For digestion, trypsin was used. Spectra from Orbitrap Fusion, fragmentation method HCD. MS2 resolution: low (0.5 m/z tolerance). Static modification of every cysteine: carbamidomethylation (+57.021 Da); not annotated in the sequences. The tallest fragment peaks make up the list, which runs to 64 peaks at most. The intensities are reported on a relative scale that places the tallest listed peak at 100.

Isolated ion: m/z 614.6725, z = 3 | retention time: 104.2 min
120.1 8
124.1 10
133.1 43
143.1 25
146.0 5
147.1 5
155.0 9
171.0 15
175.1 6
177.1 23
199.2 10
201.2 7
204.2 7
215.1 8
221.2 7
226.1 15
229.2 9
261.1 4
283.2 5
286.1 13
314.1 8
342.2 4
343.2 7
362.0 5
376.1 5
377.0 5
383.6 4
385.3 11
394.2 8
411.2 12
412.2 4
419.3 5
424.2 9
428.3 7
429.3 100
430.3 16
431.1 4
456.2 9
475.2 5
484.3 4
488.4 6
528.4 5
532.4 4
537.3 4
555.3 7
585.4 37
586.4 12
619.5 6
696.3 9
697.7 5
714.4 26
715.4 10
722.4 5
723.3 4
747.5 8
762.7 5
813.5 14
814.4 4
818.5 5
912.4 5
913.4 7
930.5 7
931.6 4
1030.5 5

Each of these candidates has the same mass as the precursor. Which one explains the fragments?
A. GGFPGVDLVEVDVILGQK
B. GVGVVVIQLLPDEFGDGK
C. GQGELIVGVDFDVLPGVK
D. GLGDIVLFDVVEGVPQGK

Option D, GLGDIVLFDVVEGVPQGK. Matched b and y ion counts: 1 for A, 5 for B, 2 for C and 14 for D.

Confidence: 99%
Annotated peaks: imm(F) = 120.1; a2 = 143.1; b2 = 171.0; y2 = 204.2; y3-H2O = 314.1; b4 = 343.2; y4-H2O = 411.2; a5 = 428.3; y4 = 429.3; y4 iso1 = 430.3; b5 = 456.2; y5 = 528.4; b6-H2O = 537.3; b6 = 555.3; y6 = 585.4; y6 iso1 = 586.4; y7-H2O = 696.3; y7 = 714.4; y7 iso1 = 715.4; y8 = 813.5; y8 iso1 = 814.4; b9 = 930.5; b9 iso1 = 931.6